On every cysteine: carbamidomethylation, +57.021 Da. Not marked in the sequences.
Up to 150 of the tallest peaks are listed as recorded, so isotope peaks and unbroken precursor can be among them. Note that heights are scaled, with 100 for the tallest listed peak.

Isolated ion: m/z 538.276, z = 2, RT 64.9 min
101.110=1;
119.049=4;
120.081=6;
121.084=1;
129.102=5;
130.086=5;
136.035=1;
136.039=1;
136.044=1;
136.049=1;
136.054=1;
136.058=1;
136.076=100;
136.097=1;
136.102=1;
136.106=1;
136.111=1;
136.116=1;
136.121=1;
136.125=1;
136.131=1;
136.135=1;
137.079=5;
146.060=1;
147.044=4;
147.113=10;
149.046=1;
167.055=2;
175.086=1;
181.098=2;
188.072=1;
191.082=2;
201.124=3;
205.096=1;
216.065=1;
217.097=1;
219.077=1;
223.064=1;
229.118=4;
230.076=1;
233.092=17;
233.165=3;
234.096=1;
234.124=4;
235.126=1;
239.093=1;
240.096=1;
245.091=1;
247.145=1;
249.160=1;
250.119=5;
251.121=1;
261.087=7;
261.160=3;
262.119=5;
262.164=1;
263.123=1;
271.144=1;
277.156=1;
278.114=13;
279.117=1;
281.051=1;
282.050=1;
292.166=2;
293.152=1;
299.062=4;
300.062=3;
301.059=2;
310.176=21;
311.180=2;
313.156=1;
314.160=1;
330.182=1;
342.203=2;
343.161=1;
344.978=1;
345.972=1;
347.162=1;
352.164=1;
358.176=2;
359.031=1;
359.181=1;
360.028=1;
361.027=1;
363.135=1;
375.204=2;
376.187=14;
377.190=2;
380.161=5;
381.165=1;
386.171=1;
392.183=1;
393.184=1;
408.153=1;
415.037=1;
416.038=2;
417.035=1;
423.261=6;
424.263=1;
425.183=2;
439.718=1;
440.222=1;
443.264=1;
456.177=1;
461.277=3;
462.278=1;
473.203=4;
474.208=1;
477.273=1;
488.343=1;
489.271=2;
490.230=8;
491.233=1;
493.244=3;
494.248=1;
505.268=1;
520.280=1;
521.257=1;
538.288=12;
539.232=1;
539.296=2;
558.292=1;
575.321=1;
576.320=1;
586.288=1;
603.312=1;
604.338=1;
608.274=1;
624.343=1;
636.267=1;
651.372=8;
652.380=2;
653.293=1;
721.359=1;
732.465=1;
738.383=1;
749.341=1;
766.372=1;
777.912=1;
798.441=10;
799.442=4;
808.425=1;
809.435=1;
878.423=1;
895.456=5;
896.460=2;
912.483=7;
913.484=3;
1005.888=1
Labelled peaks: 147.113 (y1 +K) | 310.176 (y2 +Y) | 423.261 (y3 +I) | 651.372 (y5 +LD) | 798.441 (y6 +F) | 912.483 (y7 +N) | 278.114 (b2 +YN) | 425.183 (b3 +F) | 653.293 (b5 +LD) | 766.372 (b6 +I) | 129.102 (y1-H2O) | 130.086 (y1-NH3) | 292.166 (y2-H2O) | 293.152 (y2-NH3) | 520.280 (y4-H2O) | 521.257 (y4-NH3) | 895.456 (y7-NH3) | 261.087 (b2-NH3) | 408.153 (b3-NH3) | 636.267 (b5-NH3) | 250.119 (a2) | 738.383 (a6) | 201.124 (internal LD-CO) | 229.118 (internal LD) | 233.165 (internal FL-CO) | 234.124 (internal NF-CO) | 249.160 (internal IY-CO) | 261.160 (internal FL) | 262.119 (internal NF) | 277.156 (internal IY) | 342.203 (internal LDI) | 375.204 (internal NFL) | 376.187 (internal FLD) | 392.183 (internal DIY) | 489.271 (internal FLDI) | 490.230 (internal NFLD) | 505.268 (internal LDIY) | 120.081 (F immonium) | 136.076 (Y immonium) | 121.084 (F immonium isotope) | 235.126 (internal NF-CO isotope) | 251.121 (a2 isotope) | 262.164 (internal FL isotope) | 263.123 (internal NF isotope) | 279.117 (b2 isotope) | 311.180 (y2 isotope) | 377.190 (internal FLD isotope) | 393.184 (internal DIY isotope) | 424.263 (y3 isotope) | 491.233 (internal NFLD isotope) | 652.380 (y5 isotope) | 799.442 (y6 isotope) | 896.460 (y7-NH3 isotope) | 913.484 (y7 isotope)
Proposed sequence: YNFLDIYK
Assignment confidence: confident, 99%
Molecular formula: C53H74N10O14
Share of listed intensity explained: 71%
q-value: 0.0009
From protein: High molecular weight rhoptry protein 2 (RhopH2, C0H571)
Location: 222-229
Neutral mass: 1074.537 Da
Residues whose order the peaks leave open: L4-D5

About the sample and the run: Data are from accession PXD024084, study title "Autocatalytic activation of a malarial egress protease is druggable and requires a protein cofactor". Biological source: Plasmodium falciparum 3D7. Sample details: material: schizonts (in human erythrocytes); extract: anti-HA immunoprecipitate, SDS-PAGE gel band; fraction: gel band B. Enzyme used for proteolysis: trypsin. MS2 spectra: HCD, acquired on Orbitrap Fusion Lumos.